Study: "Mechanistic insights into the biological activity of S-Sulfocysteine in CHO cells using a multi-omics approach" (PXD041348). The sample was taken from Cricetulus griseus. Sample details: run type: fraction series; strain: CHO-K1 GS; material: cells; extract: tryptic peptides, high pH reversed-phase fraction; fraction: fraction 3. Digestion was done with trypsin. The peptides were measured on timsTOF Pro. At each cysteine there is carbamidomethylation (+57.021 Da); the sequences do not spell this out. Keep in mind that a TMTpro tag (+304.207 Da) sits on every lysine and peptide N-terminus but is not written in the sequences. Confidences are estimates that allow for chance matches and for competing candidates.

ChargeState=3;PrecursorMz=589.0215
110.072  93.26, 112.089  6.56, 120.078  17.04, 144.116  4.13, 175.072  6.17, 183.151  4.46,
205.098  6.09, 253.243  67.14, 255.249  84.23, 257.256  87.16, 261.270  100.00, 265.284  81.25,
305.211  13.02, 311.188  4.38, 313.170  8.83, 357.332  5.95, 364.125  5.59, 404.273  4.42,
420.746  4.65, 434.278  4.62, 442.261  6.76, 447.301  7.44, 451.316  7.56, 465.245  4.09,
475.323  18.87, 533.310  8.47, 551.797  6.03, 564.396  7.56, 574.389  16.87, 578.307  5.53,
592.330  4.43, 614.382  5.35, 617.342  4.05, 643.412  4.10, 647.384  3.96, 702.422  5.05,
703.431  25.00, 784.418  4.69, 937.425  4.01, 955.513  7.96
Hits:
#1 GIVEHDFVIK | 0.99
PTMs: only the fixed ones | Calculated mass: 1764.0431 Da | Precursor mass error: -0.2 ppm | Matched intensity: 28% | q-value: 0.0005 | Precursor neutral mass: 1764.043 Da
Explained peaks: 110.07 imm. H, 120.08 imm. F, 420.75 b5(2+), 451.32 y1, 475.32 b2, 551.80 b7(2+), 564.40 y2, 574.39 b3, 592.33 b8-H2O(2+), 702.42 y9(2+), 703.43 b4, 955.51 b6